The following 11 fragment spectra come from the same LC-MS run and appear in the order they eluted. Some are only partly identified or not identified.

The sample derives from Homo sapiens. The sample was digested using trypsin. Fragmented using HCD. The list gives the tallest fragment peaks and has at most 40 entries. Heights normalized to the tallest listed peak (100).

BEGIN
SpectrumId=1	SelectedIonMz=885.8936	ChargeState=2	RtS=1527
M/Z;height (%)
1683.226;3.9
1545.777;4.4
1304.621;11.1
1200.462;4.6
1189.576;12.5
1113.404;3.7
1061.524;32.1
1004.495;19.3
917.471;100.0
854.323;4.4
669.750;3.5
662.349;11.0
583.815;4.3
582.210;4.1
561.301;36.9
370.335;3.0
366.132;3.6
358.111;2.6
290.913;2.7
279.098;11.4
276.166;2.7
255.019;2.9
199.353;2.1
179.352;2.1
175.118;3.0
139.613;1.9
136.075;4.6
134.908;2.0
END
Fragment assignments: 175.12 y1, 276.17 y2, 561.30 y5, 662.35 y6, 917.47 y9, 1004.50 y10, 1061.52 y11, 1189.58 y12, 1304.62 y13, 279.10 b2, 366.13 b3, 582.21 b5, 854.32 b8, 136.08 immonium Y
Rank 1: YDSTDQGSPASTPSTTR
Conf.: 99%
Alternative assignments: n/a
Mass error: +1.3 ppm
Stretches of unproven order: Y1-D2, P9-S11, P13-T15

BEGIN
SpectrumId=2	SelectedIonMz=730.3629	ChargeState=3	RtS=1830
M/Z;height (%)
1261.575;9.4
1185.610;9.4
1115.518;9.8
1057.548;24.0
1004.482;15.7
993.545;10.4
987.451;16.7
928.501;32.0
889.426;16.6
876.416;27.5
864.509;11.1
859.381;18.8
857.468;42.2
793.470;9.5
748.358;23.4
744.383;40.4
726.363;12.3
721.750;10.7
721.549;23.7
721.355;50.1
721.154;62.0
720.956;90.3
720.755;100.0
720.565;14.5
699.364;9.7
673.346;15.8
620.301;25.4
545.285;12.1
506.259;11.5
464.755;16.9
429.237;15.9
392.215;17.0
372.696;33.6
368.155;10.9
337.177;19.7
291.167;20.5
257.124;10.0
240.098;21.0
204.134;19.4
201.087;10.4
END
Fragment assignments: 204.13 y2, 291.17 y3, 392.22 y4, 506.26 y5, 620.30 y6, 748.36 y7, 876.42 y8, 1004.48 y9, 1261.58 y11, 545.29 b4, 673.35 b5, 337.18 b5++, 744.38 b6, 372.70 b6++, 857.47 b7, 429.24 b7++, 928.50 b8, 464.76 b8++, 1057.55 b9, 1185.61 b10, 859.38 y8-NH3, 987.45 y9-NH3, 1115.52 y10-NH3, 793.47 b7-CH4SO, 864.51 b8-CH4SO, 993.55 b9-CH4SO, 201.09 int(AE), 257.12 int(QQ)
Rank 1: M[Oxidation]RLQQALAEQQQQNNTSGK
Conf.: 99%
Alternative assignments: n/a
Mass error: +0.6 ppm
Stretches of unproven order: M1-Q4, G18-K19

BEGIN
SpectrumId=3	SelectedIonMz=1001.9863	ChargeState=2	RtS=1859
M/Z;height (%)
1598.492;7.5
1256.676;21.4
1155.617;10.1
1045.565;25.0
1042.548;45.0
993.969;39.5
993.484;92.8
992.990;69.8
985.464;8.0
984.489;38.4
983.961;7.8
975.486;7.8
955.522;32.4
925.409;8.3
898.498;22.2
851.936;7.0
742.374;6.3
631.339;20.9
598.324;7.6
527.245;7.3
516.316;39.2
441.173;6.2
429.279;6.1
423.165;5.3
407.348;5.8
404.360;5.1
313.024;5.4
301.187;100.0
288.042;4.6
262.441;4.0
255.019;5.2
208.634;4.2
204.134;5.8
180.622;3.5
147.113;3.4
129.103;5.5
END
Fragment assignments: 147.11 y1, 204.13 y2, 301.19 y3, 429.28 y4, 516.32 y5, 631.34 y6, 898.50 y9, 955.52 y10, 1042.55 y11, 1155.62 y12, 1256.68 y13, 851.94 y18++, 129.10 y1-H2O, 441.17 b5-H2O, 992.99 prec-H2O++, 993.48 prec-NH3++
Rank 1: EGNGTSNSTLSGPGLDSKPGK
Conf.: 99%
Alternative assignments: n/a
Mass error: -1.1 ppm
Stretches of unproven order: E1-N3, G4-S8, P13-L15

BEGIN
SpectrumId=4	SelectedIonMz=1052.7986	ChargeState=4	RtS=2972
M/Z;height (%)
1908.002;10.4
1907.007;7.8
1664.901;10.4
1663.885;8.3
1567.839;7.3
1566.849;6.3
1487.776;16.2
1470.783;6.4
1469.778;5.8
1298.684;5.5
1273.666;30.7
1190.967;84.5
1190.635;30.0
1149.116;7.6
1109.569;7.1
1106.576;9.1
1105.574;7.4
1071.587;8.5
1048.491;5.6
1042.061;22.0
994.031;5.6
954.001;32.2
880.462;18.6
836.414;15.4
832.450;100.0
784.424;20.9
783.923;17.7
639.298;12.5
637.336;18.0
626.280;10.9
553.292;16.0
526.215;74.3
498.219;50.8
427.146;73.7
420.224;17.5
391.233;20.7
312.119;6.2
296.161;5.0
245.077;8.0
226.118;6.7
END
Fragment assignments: 880.46 y8, 1105.57 y10, 553.29 y10++, 1273.67 y12, 637.34 y12++, 1469.78 y14, 1566.85 y15, 783.92 y15++, 1663.89 y16, 832.45 y16++, 1042.06 y20++, 1190.64 y34+++, 312.12 b3, 427.15 b4, 526.22 b5, 639.30 b6, 498.22 a5, 226.12 int(QP), 245.08 int(ED), 296.16 int(PPT), 391.23 int(PPPV), 420.22 int(PPPQ), 626.28 int(PPTSDQ), 784.42 y15++ isotope, 1106.58 y10 isotope, 1190.97 y34+++ isotope, 1470.78 y14 isotope, 1567.84 y15 isotope, 1664.90 y16 isotope
Rank 1: [Gln->pyro-Glu]-QAEDVLPPTSDQPLPDTKPLPPPQPPPVPAPQPQQSPAPR
Conf.: 90%
Alternative assignments: n/a
Mass error: +1.5 ppm
Stretches of unproven order: Q1-E3, P7-L20, P21-Q24, P27-V28, P29-A30, P31-Q32, P33-R40

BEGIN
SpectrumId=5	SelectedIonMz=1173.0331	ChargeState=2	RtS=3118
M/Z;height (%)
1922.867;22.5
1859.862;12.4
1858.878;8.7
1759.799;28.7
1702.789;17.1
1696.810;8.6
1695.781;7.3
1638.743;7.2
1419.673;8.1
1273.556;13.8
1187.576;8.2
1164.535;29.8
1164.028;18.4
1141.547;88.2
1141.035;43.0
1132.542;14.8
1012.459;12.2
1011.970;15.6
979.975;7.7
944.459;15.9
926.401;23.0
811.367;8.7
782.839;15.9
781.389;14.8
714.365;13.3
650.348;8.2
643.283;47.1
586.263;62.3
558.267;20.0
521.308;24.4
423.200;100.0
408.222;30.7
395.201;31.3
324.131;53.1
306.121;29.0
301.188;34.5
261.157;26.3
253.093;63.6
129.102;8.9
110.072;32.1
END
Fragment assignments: 261.16 y2, 408.22 y3, 521.31 y4, 650.35 y5, 781.39 y6, 944.46 y7, 1419.67 y11, 1702.79 y14, 1759.80 y15, 1922.87 y16, 253.09 b2, 324.13 b3, 423.20 b4, 586.26 b5, 643.28 b6, 811.37 b8, 926.40 b9, 1273.56 b12, 782.84 b14++, 129.10 y1-H2O, 1858.88 y16-CH4SO, 306.12 b3-H2O, 395.20 a4, 558.27 a5, 1141.04 prec-CH4SO++, 1164.03 prec-H2O++, 1164.54 prec-NH3++, 110.07 immonium H
Rank 1: HDAVYGPADTM[Oxidation]VQYMELFNK
Conf.: 99%
Alternative assignments: n/a
Mass error: +0.5 ppm
Stretches of unproven order: H1-D2, P7-A8, T10-V12, N19-K20

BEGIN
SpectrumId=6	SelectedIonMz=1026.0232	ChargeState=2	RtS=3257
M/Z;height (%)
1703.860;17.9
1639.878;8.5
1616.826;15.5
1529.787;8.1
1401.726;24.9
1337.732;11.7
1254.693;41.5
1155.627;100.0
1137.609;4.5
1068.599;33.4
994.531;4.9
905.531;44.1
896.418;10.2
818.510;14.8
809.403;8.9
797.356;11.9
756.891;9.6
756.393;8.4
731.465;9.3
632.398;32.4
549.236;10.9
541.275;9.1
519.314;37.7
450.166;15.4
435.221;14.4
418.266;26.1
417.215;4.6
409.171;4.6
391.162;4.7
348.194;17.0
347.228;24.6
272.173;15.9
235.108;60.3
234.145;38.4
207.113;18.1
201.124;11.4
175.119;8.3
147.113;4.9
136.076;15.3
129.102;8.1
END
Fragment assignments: 147.11 y1, 234.15 y2, 347.23 y3, 418.27 y4, 519.31 y5, 632.40 y6, 731.47 y7, 905.53 y9, 1068.60 y10, 1155.63 y11, 1254.69 y12, 1401.73 y13, 1529.79 y14, 1616.83 y15, 1703.86 y16, 235.11 b2, 348.19 b3, 435.22 b4, 797.36 b7, 896.42 b8, 129.10 y1-H2O, 1137.61 y11-H2O, 1337.73 y13-CH4SO, 756.39 y14-H2O++, 756.89 y14-NH3++, 417.22 b4-H2O, 207.11 a2, 201.12 int(IS), 450.17 int(SSQM[Oxidation]), 136.08 immonium Y
Rank 1: YAISSQM[Oxidation]VSYSSVLTAISK
Conf.: 99%
Alternative assignments: n/a
Mass error: +1.3 ppm
Stretches of unproven order: Y1-A2

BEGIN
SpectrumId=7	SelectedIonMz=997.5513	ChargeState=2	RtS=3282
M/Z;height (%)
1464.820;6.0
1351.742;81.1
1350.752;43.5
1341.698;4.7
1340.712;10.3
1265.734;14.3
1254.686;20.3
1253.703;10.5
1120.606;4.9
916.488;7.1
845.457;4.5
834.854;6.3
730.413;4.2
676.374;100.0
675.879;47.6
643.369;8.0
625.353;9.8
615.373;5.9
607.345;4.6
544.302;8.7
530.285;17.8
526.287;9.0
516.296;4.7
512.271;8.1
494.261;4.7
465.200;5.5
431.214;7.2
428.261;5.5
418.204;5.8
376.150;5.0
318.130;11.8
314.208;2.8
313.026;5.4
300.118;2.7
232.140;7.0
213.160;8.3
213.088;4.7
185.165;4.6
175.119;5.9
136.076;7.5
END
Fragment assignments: 175.12 y1, 232.14 y2, 516.30 y5, 730.41 y7, 845.46 y8, 916.49 y9, 1254.69 y12, 1351.74 y13, 676.37 y13++, 1464.82 y14, 213.16 b2, 314.21 b3, 530.29 b5, 643.37 b6, 512.27 b5-H2O, 625.35 b6-H2O, 185.17 a2, 615.37 a6, 300.12 int(TTD-H2O), 318.13 int(TTD), 431.21 int(TTDL)
Rank 1: LVTTDLPPQLAN[Deamidated]LTVANGR
Conf.: 55%
Alternative assignments: LVTTDLPPQLANLTVAN[Deamidated]GR (45%)
These differ only in where the modification sits.

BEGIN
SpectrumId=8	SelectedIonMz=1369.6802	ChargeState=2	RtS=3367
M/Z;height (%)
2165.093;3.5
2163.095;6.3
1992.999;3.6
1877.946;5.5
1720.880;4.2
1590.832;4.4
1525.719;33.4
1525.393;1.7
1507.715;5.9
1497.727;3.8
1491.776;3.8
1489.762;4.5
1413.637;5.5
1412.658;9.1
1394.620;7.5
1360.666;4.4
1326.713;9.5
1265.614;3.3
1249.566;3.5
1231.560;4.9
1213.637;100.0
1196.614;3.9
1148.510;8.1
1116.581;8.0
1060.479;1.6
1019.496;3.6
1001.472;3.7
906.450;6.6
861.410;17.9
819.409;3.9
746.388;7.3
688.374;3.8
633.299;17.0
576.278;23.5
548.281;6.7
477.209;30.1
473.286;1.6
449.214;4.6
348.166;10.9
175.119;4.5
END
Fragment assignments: 175.12 y1, 473.29 y4, 688.37 y6, 819.41 y7, 906.45 y8, 1116.58 y10, 1213.64 y11, 1326.71 y12, 1489.76 y13, 1590.83 y14, 1877.95 y17, 1993.00 y18, 2163.10 y20, 348.17 b3, 477.21 b4, 576.28 b5, 633.30 b6, 746.39 b7, 861.41 b8, 1019.50 b10, 1148.51 b11, 1249.57 b12, 1412.66 b13, 1525.72 b14, 1196.61 y11-NH3, 1001.47 b10-H2O, 1231.56 b12-H2O, 1394.62 b13-H2O, 1507.72 b14-H2O, 449.21 a4, 548.28 a5, 1497.73 a14, 1360.67 prec-H2O++
Rank 1: [Gln->pyro-Glu]-QVHEVGLDGTETYLPPLSMSQNLAR
Conf.: 99%
Alternative assignments: n/a
Mass error: +2.8 ppm
Stretches of unproven order: Q1-H3, G9-T10, P16-L17, S20-Q21, N22-A24

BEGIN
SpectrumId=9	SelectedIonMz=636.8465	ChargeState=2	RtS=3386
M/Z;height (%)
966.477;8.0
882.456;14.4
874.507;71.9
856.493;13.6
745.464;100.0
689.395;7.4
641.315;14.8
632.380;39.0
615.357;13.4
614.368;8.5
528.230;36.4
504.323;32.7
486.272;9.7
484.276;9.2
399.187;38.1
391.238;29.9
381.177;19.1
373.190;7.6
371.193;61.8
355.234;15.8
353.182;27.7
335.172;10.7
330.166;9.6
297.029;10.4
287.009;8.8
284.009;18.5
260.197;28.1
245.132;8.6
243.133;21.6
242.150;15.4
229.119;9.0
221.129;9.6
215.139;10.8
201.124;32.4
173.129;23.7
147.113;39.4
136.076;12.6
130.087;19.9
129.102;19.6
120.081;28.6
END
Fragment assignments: 147.11 y1, 260.20 y2, 391.24 y3, 504.32 y4, 632.38 y5, 745.46 y6, 874.51 y7, 399.19 b4, 528.23 b5, 641.32 b6, 882.46 b8, 129.10 y1-H2O, 130.09 y1-NH3, 615.36 y5-NH3, 856.49 y7-H2O, 381.18 b4-H2O, 371.19 a4, 173.13 int(SL-CO), 201.12 int(SL), 215.14 int(LE-CO), 242.15 int(LQ), 243.13 int(LE), 245.13 int(LM), 330.17 int(SLE), 355.23 int(LQL), 373.19 int(QLM), 484.28 int(LELQ), 486.27 int(LQLM)
Rank 1: [Gln->pyro-Glu]-QSSLELQLMIK
Conf.: 99%
Alternative assignments: n/a
Mass error: -0.8 ppm
Stretches of unproven order: Q1-L4

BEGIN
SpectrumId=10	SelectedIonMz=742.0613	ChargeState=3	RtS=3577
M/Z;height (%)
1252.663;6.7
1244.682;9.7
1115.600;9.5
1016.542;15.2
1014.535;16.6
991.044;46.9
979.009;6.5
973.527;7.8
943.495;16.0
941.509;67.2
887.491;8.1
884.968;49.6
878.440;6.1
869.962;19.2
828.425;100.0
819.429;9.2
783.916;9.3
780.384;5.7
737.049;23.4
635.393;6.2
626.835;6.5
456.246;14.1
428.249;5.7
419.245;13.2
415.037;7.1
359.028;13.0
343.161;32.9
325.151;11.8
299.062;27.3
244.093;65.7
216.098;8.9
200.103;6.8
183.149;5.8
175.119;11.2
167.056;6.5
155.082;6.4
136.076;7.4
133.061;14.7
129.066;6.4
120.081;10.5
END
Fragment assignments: 175.12 y1, 419.25 y3, 828.43 y14++, 884.97 y15++, 941.51 y16++, 991.04 y17++, 244.09 b2, 343.16 b3, 456.25 b4, 325.15 b3-H2O, 216.10 a2, 428.25 a4
Rank 1: N[Deamidated]QVIIPLVLSPDRDEDLMR
Conf.: 45%
Alternative assignments: NQ[Deamidated]VIIPLVLSPDRDEDLMR (40%)
These differ only in where the modification sits.
Likely also present: QAAAFTASVQHVEAELSAQIR, 3+, precursor 743.06. Ions: 200.10 b2, 887.49 y8, 1016.54 y9, 1115.60 y10, 1252.66 y11

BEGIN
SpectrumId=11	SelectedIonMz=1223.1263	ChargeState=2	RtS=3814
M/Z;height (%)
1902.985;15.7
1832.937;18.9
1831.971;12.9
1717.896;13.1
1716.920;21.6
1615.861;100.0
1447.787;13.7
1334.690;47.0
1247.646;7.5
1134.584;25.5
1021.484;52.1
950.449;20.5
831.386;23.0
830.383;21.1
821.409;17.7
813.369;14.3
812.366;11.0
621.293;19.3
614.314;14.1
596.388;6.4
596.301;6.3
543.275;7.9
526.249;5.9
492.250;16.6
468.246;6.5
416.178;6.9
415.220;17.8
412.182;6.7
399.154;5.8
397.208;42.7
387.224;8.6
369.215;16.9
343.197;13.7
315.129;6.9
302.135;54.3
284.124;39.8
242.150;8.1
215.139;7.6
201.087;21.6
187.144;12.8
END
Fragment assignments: 492.25 y4, 621.29 y5, 821.41 y7, 950.45 y8, 1021.48 y9, 1134.58 y10, 1247.65 y11, 1334.69 y12, 1447.79 y13, 1615.86 y15, 1716.92 y16, 1831.97 y17, 1902.99 y18, 201.09 b2, 302.14 b3, 415.22 b4, 543.28 b5, 614.31 b6, 830.38 b8, 284.12 b3-H2O, 397.21 b4-H2O, 526.25 b5-NH3, 596.30 b6-H2O, 812.37 b8-H2O, 813.37 b8-NH3, 387.22 a4, 187.14 int(TI-CO), 215.14 int(TI), 242.15 int(IQ), 315.13 int(QAD), 343.20 int(TIQ), 369.22 int(PALS), 416.18 int(QADT)
Rank 1: AETIQADTPALSLIAETVEDMVK
Conf.: 99%
Alternative assignments: n/a
Mass error: +1.0 ppm
Stretches of unproven order: A1-E2, P9-A10, T17-V18, D20-K23